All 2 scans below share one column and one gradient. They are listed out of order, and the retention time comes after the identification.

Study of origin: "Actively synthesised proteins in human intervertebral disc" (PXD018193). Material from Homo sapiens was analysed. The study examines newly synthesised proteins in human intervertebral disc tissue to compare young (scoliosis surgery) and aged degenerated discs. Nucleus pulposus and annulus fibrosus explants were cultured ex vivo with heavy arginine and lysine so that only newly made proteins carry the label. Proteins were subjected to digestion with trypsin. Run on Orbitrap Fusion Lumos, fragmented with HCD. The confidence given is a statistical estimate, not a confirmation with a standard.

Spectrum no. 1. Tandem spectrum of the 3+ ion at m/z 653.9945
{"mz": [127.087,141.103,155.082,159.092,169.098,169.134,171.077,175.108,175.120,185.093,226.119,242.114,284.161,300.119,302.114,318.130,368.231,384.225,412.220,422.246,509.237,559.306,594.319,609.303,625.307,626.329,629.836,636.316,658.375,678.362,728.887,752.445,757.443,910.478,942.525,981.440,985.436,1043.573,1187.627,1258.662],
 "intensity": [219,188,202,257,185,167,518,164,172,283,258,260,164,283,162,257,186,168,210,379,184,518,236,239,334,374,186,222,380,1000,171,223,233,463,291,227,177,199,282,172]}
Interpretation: TTDWTPAGSTGQVVHGSPR[Label:13C(6)] (firm)
What each peak is: int. PA-CO = 141.103; W immonium = 159.092; int. PA = 169.098; a(2) = 175.108; b(2)-H2O = 185.093; int. PAG = 226.119; int. GSP = 242.114; b(3)-H2O = 300.119; int. DW = 302.114; b(3) = 318.130; int. GQVV = 384.225; y(4) = 422.246; y(5) = 559.306; y(12)++ = 594.319; y(13)++ = 629.836; y(6) = 658.375; y(14)++ = 678.362; y(15)++ = 728.887; y(7) = 757.443; y(9) = 942.525; y(10) = 1043.573; y(12) = 1187.627; y(13) = 1258.662
Eluted at 34.9 min

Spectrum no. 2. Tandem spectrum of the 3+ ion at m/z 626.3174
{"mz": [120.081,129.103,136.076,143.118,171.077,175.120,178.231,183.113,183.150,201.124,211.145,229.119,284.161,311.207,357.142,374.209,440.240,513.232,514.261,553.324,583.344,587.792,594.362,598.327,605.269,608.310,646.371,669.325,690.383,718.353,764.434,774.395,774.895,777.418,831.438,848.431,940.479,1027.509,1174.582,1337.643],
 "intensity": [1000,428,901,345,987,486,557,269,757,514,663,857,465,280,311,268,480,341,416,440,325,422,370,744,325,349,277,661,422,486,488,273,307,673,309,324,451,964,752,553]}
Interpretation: LDTPLYFSYSHLVC[Carbamidomethyl]R[Label:13C(6)] (firm)
What each peak is: F immonium = 120.081; Y immonium = 136.076; int. PL-CO = 183.150; a(2) = 201.124; int. PL = 211.145; b(2) = 229.119; int. PLY = 374.209; y(3) = 440.240; y(8)++ = 514.261; y(4) = 553.324; y(9)++ = 587.792; int. PLYFS = 608.310; y(10)++ = 669.325; y(5) = 690.383; y(12)++ = 774.395; y(12)++ M+1 = 774.895; y(6) = 777.418; y(7) = 940.479; y(8) = 1027.509; y(9) = 1174.582; y(10) = 1337.643
Eluted at 105.0 min